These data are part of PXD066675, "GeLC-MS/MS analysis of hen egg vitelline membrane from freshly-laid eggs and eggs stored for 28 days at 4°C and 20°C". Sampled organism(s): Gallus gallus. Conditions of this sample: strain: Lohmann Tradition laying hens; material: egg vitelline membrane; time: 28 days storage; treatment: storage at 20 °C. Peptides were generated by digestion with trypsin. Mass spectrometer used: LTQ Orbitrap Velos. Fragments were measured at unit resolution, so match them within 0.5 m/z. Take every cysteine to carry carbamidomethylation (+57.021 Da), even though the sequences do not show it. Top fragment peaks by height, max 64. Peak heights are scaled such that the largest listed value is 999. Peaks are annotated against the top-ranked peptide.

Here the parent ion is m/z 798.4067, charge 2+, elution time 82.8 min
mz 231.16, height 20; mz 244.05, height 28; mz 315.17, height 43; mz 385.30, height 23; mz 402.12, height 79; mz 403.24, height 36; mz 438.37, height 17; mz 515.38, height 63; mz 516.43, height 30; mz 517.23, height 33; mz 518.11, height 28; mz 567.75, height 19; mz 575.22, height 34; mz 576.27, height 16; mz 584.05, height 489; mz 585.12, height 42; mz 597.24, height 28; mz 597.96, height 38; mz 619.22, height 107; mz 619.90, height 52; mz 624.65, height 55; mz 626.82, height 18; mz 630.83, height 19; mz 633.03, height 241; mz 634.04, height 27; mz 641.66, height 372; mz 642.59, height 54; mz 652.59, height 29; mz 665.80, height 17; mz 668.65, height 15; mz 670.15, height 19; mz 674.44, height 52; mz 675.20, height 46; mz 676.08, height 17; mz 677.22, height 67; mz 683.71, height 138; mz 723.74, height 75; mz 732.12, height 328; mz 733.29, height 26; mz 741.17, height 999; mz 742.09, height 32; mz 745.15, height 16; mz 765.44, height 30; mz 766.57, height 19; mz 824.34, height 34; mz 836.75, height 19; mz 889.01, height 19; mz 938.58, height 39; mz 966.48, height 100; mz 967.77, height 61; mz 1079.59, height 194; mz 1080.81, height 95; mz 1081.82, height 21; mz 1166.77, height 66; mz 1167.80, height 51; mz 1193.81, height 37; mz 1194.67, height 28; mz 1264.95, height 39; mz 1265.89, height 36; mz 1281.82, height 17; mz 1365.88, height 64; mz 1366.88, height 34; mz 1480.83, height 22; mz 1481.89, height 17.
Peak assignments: 231.16 y2, 403.24 y4, 517.23 y5, 641.66 y12++, 244.05 b2, 315.17 b3, 966.48 b9, 1079.59 b10, 1365.88 b13, 683.71 b13++, 1480.83 b14, 741.17 b14++, 584.05 y11-H2O++, 732.12 b14-H2O++, 938.58 a9, 1366.88 b13 isotope, 1481.89 b14 isotope
First choice: GWAPPDKTIINATDP 99%
Mods: none
Chemical formula: C72H110N18O23
Theoretical neutral mass: 1594.7991 Da
Matched intensity: 60%
Bonds covered: 7 of 14
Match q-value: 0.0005
Protein match: Metalloproteinase inhibitor 3 (TIMP3, P26652)
Taxon: Gallus gallus
Precursor neutral mass: 1594.799 Da
Order not fixed by the main ion series: G1-W2, P4-I9, A12-T13